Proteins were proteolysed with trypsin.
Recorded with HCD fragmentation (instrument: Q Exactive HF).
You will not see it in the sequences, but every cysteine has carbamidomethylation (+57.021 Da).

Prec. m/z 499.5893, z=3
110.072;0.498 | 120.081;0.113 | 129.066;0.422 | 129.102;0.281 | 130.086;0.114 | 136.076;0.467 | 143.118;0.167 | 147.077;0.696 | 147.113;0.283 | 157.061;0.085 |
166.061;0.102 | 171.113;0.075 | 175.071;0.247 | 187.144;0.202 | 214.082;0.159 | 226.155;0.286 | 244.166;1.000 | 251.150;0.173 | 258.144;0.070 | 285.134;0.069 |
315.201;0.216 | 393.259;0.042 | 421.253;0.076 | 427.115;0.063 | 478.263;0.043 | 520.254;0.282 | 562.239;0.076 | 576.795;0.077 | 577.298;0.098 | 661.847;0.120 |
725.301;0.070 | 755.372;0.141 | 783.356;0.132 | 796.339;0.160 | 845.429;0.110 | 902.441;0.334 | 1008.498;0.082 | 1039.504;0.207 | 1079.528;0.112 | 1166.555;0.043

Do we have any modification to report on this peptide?
No modifications to list.

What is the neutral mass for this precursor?
It comes to 1495.746 Da, via (m/z − 1.00728) × 3.

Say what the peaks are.
147.113 is y1 +K; 244.166 is y2 +P; 315.201 is y3 +A; 478.263 is y4 +Y; 755.372 is y6 +NY; 902.441 is y7 +F; 1039.504 is y8 +H; 520.254 is y8(2+); 576.795 is y9(2+) +I; 661.847 is y11(2+) +GI; 175.071 is b2 +SS; 129.102 is y1-H2O; 130.086 is y1-NH3; 226.155 is y2-H2O; 157.061 is b2-H2O; 214.082 is b3-H2O; 147.077 is a2; 143.118 is int GI-CO; 171.113 is int GI; 251.150 is int IH; 258.144 is int SGI; 285.134 is int HF; 421.253 is int GIIH; 562.239 is int HFNY; 110.072 is immonium H; 120.081 is immonium F; 136.076 is immonium Y; 577.298 is y9(2+) isotope

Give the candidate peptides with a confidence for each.
SSGIIHFNYYAPK
Estimated confidence: 0.99
Alternatives: n/a

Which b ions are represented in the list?
b2.

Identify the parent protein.
RH19679p (COX7B, Q9VVG5), residues 75 to 87.

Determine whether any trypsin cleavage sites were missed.
No, none.

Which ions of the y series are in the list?
y1, y2, y3, y4, y6, y7, y8, y9 and y11.